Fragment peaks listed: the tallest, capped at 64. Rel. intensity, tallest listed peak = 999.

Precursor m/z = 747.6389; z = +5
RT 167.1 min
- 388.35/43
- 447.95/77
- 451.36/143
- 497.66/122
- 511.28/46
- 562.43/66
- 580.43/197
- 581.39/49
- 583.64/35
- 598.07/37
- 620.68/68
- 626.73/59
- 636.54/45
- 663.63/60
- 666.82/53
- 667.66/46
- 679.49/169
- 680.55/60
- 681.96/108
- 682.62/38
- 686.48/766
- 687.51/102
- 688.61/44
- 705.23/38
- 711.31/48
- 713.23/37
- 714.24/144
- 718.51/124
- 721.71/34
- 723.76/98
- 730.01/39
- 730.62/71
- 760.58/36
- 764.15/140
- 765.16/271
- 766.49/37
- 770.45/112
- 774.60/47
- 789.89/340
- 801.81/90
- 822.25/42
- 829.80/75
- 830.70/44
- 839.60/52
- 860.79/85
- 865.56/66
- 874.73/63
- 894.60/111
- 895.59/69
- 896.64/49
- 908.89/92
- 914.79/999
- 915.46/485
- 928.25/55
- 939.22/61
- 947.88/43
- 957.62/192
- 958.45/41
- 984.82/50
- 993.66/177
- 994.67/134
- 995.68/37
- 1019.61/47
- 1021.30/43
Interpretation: (tmtpro)-ALFEEVPELLTEAEK(tmtpro)K(tmtpro)EWVEK(tmtpro)
Confidence: 99%
Modified residues: a TMTpro tag on the N-terminus, a TMTpro tag on K15, a TMTpro tag on K16 and a TMTpro tag on K21; Elemental formula: C148[13C]28H281N29[15N]8O49; Intensity explained: 43%; Source protein: Bifunctional purine biosynthesis protein ATIC (ATIC, P31939); Taxon: Homo sapiens; Neutral mass: 3733.158 Da; Order taken from the database: A1-F3, P7-L9, T11-K15, K16-E17
Interpreted peaks: 914.79 y15^3, 765.16 b11-H2O^2, 580.43 y2, 957.62 b17^3, 993.66 b6, 679.49 y3, 714.24 y6^2, 451.36 y1, 764.15 y11^3, 894.60 b5, 723.76 b10^2, 801.81 y12^3, 895.59 b5 M+1, 562.43 y2-H2O, 865.56 y4, 680.55 y3 M+1, 581.39 y2 M+1, 636.54 b3

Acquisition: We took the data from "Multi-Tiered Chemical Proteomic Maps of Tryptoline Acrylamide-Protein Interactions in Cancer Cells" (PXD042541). Sample: Homo sapiens. Human cancer cells treated with alkynylated stereoprobes; labelled proteins enriched and analysed by multiplexed chemoproteomic LC-MS/MS on Orbitrap Fusion/Eclipse. The proteins had been digested by trypsin. Peptides were fragmented with CID. Fragment tolerance: 0.5 m/z.